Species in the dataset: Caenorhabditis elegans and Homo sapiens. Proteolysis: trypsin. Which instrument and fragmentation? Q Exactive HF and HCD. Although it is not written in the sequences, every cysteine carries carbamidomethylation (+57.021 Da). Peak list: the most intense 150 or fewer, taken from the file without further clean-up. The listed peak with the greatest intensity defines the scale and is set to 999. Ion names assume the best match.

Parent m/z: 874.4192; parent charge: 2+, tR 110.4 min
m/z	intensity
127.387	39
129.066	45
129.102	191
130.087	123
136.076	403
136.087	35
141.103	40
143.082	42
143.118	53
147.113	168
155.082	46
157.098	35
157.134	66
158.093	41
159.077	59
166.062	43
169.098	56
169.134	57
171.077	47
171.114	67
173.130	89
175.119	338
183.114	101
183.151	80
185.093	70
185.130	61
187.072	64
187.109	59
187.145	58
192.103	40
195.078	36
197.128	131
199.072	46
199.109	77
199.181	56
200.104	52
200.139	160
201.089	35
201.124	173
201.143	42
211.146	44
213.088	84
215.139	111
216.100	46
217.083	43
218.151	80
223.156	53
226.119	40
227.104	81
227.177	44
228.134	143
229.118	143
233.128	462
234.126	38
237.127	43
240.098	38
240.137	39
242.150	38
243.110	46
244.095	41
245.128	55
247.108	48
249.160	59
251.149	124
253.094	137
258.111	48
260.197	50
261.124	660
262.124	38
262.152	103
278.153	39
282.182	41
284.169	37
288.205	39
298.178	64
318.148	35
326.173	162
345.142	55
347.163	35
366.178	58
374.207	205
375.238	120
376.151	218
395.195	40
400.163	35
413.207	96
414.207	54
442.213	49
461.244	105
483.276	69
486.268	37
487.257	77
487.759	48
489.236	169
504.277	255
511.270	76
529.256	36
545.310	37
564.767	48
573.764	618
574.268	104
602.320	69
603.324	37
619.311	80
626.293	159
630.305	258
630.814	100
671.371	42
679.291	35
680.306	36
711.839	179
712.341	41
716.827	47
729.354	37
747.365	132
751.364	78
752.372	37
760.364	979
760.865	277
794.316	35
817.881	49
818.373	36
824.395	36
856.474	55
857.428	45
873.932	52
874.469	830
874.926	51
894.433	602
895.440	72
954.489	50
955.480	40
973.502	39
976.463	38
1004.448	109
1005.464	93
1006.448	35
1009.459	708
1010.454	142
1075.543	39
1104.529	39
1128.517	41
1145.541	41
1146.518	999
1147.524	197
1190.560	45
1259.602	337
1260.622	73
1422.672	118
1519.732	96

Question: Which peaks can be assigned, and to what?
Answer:
m/z 175.119: y1 +R
m/z 262.152: y2 +S
m/z 375.238: y3 +I
m/z 504.277: y4 +E
m/z 619.311: y5 +D
m/z 747.365: y6 +Q
m/z 894.433: y7 +F
m/z 1009.459: y8 +D
m/z 1146.518: y9 +H
m/z 573.764: y9++
m/z 1259.602: y10 +L
m/z 630.305: y10++
m/z 1422.672: y11 +Y
m/z 711.839: y11++
m/z 1519.732: y12 +P
m/z 760.364: y12++
m/z 817.881: y13++ +D
m/z 229.118: b2 +ID
m/z 326.173: b3 +P
m/z 489.236: b4 +Y
m/z 602.320: b5 +L
m/z 158.093: y1-NH3
m/z 245.128: y2-NH3
m/z 486.268: y4-H2O
m/z 487.257: y4-NH3
m/z 729.354: y6-H2O
m/z 1128.517: y9-H2O
m/z 564.767: y9-H2O++
m/z 751.364: y12-H2O++
m/z 201.124: a2
m/z 298.178: a3
m/z 461.244: a4
m/z 185.093: internal-DP-CO
m/z 213.088: internal-DP
m/z 216.100: internal-QD-CO
m/z 223.156: internal-LH-CO
m/z 233.128: internal-PY-CO
m/z 244.095: internal-QD
m/z 251.149: internal-LH
m/z 253.094: internal-HD
m/z 261.124: internal-PY
m/z 366.178: internal-LHD
m/z 374.207: internal-PYL
m/z 376.151: internal-DPY
m/z 400.163: internal-HDF
m/z 511.270: internal-PYLH
m/z 626.293: internal-PYLHD
m/z 136.076: immonium Y
m/z 574.268: y9++ M+1
m/z 603.324: b5 M+1
m/z 712.341: y11++ M+1
m/z 760.865: y12++ M+1
m/z 895.440: y7 M+1
m/z 1010.454: y8 M+1
m/z 1147.524: y9 M+1

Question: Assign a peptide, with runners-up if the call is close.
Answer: IDPYLHDFQDEISR
Certainty: confident

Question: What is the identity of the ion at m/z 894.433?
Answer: The signal at m/z 894.433 corresponds to y7, namely the last 7 residues (FQDEISR), charge 1+.

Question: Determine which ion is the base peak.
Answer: m/z 1146.518, ion y9, the last 9 residues (HDFQDEISR), charge 1+.

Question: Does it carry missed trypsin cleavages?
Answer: Zero.